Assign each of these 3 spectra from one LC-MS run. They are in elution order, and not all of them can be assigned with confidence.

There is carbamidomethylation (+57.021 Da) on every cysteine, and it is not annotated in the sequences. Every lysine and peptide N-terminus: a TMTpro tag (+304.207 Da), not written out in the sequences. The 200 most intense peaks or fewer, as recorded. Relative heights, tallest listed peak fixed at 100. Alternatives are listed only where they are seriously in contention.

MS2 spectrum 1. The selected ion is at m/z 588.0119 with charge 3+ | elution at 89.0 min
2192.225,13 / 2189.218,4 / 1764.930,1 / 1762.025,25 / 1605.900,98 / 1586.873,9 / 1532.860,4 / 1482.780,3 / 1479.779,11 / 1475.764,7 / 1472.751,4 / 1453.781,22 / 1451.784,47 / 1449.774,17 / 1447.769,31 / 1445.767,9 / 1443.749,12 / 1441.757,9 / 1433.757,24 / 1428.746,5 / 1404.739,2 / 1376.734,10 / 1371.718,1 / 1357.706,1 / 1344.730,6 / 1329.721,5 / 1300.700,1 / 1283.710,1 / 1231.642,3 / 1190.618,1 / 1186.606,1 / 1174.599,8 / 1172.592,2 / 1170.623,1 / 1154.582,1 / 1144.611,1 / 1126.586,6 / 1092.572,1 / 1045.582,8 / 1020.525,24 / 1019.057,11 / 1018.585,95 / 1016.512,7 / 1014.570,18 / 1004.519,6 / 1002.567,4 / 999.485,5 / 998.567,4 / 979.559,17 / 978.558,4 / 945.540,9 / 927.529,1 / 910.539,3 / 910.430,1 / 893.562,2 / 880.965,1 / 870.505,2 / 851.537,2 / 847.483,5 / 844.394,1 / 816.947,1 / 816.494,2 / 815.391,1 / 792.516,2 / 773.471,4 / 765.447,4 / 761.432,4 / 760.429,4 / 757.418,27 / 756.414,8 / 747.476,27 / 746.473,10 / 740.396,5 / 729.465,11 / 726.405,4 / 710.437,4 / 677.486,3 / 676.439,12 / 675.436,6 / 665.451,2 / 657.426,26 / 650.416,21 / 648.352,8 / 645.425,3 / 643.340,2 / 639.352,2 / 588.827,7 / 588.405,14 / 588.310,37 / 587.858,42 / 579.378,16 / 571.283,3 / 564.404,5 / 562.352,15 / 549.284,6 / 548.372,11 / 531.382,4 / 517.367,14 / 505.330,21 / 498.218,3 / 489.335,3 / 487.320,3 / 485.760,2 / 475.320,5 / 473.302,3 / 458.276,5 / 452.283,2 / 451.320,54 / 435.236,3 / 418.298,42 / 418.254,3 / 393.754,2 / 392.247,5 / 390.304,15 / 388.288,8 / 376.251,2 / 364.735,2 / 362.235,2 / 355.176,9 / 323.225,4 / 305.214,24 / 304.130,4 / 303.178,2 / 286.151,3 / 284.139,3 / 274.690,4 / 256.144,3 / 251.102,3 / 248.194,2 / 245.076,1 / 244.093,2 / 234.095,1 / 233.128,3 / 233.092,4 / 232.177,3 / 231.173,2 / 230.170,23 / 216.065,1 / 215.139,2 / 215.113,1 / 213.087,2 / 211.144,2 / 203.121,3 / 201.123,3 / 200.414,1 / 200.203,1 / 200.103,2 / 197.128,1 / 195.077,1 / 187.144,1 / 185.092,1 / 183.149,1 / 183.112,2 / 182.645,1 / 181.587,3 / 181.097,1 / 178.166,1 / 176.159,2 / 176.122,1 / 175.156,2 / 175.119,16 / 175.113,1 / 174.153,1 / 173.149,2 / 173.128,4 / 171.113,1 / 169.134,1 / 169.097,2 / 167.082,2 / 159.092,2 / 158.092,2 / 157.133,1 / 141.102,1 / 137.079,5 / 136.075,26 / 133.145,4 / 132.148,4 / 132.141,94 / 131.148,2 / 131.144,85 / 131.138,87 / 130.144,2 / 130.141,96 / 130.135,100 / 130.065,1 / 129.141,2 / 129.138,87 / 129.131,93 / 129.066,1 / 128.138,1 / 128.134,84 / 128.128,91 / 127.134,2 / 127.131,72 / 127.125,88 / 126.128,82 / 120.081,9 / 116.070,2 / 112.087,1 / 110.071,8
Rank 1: LLSNDEVTIK, carrying a sodium ion in place of a proton (+21.982 Da) at an undetermined site
Assignment confidence: 40%
Peak assignments: 126.13 tag reporter, 127.13 tag reporter, 127.13 tag reporter, 127.13 tag reporter, 128.13 tag reporter, 128.13 tag reporter, 128.14 tag reporter, 129.13 tag reporter, 129.14 tag reporter, 129.14 tag reporter, 130.14 tag reporter, 130.14 tag reporter, 130.14 tag reporter, 131.14 tag reporter, 131.14 tag reporter, 131.15 tag reporter, 132.14 tag reporter, 132.15 tag reporter, 133.15 tag reporter, 305.21 tag ion, 390.30 a1, 418.30 b1, 451.32 y1, 458.28 y5++, 531.38 b2, 564.40 y2, 665.45 y3, 847.48 b5, 1144.61 y7, 1231.64 y8, 1344.73 y9, 1762.03 precursor

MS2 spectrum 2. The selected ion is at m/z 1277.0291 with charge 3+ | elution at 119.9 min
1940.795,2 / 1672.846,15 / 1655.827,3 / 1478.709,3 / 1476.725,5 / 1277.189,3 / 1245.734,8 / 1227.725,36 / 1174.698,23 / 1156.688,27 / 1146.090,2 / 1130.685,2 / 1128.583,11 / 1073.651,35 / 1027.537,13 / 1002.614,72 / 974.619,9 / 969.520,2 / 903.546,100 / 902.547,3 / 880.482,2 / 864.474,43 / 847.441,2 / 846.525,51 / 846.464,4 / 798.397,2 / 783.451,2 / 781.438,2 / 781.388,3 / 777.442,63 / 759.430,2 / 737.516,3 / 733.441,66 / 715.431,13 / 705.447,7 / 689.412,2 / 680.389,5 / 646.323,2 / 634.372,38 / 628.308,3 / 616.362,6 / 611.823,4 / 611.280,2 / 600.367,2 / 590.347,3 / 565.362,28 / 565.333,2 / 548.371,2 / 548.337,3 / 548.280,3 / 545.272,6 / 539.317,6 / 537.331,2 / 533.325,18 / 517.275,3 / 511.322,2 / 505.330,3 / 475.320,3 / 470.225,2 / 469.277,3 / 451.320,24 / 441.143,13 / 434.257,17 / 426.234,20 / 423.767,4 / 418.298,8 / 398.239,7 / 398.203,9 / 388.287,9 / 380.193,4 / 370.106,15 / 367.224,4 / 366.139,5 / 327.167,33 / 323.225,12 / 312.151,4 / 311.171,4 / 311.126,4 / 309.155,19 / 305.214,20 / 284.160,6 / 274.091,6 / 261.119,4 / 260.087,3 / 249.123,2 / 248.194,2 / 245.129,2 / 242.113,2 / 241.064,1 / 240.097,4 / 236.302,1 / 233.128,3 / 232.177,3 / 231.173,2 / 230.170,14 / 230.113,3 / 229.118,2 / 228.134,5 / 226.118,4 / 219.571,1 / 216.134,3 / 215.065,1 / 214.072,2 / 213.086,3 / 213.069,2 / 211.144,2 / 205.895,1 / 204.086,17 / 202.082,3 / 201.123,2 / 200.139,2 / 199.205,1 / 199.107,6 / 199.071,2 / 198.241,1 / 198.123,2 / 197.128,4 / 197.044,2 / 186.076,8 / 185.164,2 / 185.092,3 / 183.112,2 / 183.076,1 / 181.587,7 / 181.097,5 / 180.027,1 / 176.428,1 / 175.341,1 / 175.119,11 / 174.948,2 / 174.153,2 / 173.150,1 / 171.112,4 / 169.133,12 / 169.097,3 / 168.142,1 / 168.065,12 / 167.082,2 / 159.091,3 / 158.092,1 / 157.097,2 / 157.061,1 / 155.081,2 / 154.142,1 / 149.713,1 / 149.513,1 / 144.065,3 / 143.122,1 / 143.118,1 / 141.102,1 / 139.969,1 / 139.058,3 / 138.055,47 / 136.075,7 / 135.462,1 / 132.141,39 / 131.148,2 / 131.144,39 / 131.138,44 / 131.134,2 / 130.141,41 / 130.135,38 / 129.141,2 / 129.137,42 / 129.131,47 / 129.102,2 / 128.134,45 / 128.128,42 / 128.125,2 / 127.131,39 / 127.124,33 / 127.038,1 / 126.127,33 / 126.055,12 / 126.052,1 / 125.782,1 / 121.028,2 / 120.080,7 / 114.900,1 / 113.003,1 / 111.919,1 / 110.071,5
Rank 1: EVTVLGVATAPTQVLSNGIPVSNFTYSPDNK via the M+2 peak
Assignment confidence: 75%
Competing matches: EVTVLGVATAPTQVLSN[Deamidated]GIPVSNFTYSPDNK via the M+1 peak (25%)
A deamidated peptide is hard to tell from a heavier isotope of the unmodified one.
Peak assignments (top candidate): 120.08 imm(F), 126.13 tag reporter, 127.12 tag reporter, 127.13 tag reporter, 128.13 tag reporter, 128.13 tag reporter, 128.13 tag reporter, 129.10 internal GV-CO, 129.13 tag reporter, 129.14 tag reporter, 129.14 tag reporter, 130.14 tag reporter, 130.14 tag reporter, 131.13 tag reporter, 131.14 tag reporter, 131.14 tag reporter, 131.15 tag reporter, 132.14 tag reporter, 136.08 imm(Y), 141.10 internal AP-CO, 143.12 internal LG-CO, 157.10 internal GV, 167.08 internal SP-H2O, 169.10 internal AP, 169.13 internal PV-CO, 171.11 internal LG, 181.10 internal PT-H2O, 183.11 internal VT-H2O, 185.09 internal SP, 197.13 internal PV, 199.11 internal PT, 200.14 internal QV-CO, 201.12 internal VT, 202.08 internal SN, 211.14 internal IP, 213.09 internal PD, 228.13 internal QV, 230.11 internal TQ, 249.12 internal FT, 284.16 internal PVS, 305.21 tag ion, 309.16 internal PTQ-H2O, 327.17 internal PTQ, 398.20 internal APTQ, 426.23 internal PTQV, 434.26 b1, 451.32 y1, 505.33 a2, 533.33 b2, 539.32 internal PTQVL, 545.27 internal PVSNF, 548.34 y2-NH3, 565.36 y2, 616.36 b3-H2O, 634.37 b3, 646.32 internal PVSNFT, 680.39 y3, 705.45 a4, 715.43 b4-H2O, 733.44 b4, 759.43 y4-H2O, 777.44 y4, 846.46 y5-H2O, 846.53 b5, 847.44 y5-NH3, 864.47 y5, 903.55 b6, 974.62 a7, 1002.61 b7, 1027.54 y6, 1073.65 b8, 1128.58 y7, 1156.69 b9-H2O, 1174.70 b9, 1227.73 b10-H2O, 1245.73 b10, 1476.73 y10, 1655.83 y12-NH3, 1672.85 y12

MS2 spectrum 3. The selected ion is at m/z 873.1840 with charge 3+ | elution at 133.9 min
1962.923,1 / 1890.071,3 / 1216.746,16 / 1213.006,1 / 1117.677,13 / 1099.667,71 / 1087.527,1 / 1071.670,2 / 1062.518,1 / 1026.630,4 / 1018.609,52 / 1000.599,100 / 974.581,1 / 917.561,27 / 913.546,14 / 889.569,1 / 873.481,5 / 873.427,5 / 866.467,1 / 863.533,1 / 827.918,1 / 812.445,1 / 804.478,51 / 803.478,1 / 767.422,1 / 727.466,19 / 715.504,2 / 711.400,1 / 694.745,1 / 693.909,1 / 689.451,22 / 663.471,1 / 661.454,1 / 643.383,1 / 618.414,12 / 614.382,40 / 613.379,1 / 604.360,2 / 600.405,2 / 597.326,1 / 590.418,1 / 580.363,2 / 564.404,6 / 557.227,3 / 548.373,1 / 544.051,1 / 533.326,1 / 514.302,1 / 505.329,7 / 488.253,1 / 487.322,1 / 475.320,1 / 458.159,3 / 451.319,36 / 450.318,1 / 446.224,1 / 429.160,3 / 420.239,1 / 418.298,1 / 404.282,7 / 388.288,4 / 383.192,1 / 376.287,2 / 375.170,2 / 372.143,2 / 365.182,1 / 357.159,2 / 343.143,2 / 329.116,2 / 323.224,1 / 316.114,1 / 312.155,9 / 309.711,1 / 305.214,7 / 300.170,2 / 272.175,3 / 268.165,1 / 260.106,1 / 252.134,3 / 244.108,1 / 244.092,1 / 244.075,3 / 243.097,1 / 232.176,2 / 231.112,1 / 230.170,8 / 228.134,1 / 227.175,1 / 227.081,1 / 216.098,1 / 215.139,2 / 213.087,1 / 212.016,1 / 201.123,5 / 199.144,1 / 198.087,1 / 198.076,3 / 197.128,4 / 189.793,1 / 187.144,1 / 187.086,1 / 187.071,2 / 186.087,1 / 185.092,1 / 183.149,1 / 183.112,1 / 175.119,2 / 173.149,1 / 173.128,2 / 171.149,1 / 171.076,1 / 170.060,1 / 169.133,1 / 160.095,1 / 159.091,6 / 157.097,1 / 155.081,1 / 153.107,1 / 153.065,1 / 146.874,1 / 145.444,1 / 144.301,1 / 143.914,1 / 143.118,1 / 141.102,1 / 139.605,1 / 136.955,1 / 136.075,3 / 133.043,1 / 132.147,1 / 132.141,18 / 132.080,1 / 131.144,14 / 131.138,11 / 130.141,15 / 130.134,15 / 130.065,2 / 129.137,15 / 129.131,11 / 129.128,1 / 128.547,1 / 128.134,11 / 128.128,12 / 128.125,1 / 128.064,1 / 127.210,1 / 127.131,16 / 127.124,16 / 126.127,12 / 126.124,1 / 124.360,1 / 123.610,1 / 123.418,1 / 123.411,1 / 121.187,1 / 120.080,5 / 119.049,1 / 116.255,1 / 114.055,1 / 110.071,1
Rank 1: VTLADITVVCTLLWLYK via the M+1 peak
Assignment confidence: 99%
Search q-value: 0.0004
Peak assignments: 126.12 tag reporter, 126.13 tag reporter, 127.12 tag reporter, 127.13 tag reporter, 128.13 tag reporter, 128.13 tag reporter, 128.13 tag reporter, 129.13 tag reporter, 129.13 tag reporter, 129.14 tag reporter, 130.13 tag reporter, 130.14 tag reporter, 131.14 tag reporter, 131.14 tag reporter, 132.14 tag reporter, 132.15 tag reporter, 133.04 imm(C(cam)), 136.08 imm(Y), 159.09 imm(W), 160.10 imm(W) isotope, 171.15 internal VV-CO, 173.13 internal TV-CO, 183.11 internal TV-H2O, 187.07 internal AD, 187.14 internal TL-CO, 197.13 internal TL-H2O, 199.14 internal VV, 201.12 internal TV, 215.14 internal TL, 227.18 internal LL, 260.11 internal VC, 272.18 internal LW-CO, 300.17 internal LW, 305.21 tag ion, 357.16 internal CTL-H2O, 375.17 internal CTL, 376.29 a1, 404.28 b1, 451.32 y1, 487.32 b2-H2O, 488.25 internal CTLL, 505.33 b2, 514.30 internal TLLW, 590.42 a3, 600.41 b3-H2O, 614.38 y2, 618.41 b3, 661.45 a4, 689.45 b4, 727.47 y3, 804.48 b5, 889.57 a6, 913.55 y4, 917.56 b6, 1000.60 b7-H2O, 1018.61 b7, 1026.63 y5, 1099.67 b8-H2O, 1117.68 b8, 1216.75 b9, 1890.07 b14

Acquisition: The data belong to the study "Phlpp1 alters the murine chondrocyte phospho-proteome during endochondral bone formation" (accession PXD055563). The sample was sourced from Mus musculus. Sample conditions: material: chondrocytes; extract: total protein (unenriched); fraction: 08. Digestion: trypsin. Instrument used: Orbitrap Fusion Lumos.